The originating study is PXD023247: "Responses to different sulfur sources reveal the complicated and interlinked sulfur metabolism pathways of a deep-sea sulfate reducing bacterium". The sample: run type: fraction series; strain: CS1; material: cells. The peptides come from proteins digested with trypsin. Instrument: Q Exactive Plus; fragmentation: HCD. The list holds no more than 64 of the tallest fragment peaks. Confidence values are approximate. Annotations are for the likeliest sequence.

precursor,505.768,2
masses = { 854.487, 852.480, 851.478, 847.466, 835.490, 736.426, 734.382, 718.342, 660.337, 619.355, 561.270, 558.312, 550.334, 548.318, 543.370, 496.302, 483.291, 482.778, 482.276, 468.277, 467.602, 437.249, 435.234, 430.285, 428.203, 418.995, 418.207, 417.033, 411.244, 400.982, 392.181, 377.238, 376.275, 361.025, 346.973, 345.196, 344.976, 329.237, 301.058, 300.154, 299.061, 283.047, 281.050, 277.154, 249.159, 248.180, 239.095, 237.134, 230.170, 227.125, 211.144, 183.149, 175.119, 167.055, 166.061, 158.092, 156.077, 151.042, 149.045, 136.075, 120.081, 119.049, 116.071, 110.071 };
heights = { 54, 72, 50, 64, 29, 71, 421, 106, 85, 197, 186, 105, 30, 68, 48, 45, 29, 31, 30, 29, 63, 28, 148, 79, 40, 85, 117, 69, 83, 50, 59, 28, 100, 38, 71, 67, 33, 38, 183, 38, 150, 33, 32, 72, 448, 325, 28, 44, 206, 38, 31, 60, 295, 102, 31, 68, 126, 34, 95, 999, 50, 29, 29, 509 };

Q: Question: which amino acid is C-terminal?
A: Arginine, symbol R.

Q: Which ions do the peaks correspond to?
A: Imm-Y (136.075), y1-NH3 (158.092), y1 (175.119), int LP-CO (183.149), int LP (211.144), a2 (249.159), b2 (277.154), int LDA (300.154), b3 (392.181), y3-NH3 (418.207), y3 (435.234), y4 (548.318), y5 (619.355), y6 (734.382), y7 (847.466)

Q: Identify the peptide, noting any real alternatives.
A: YLDALPYR (0.99)

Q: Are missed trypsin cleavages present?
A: Zero missed sites.

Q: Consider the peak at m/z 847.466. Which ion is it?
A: The identity of the m/z 847.466 peak is y7: the last 7 residues (LDALPYR), charge 1+.

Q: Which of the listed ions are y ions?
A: y1, y3, y4, y5, y6 and y7.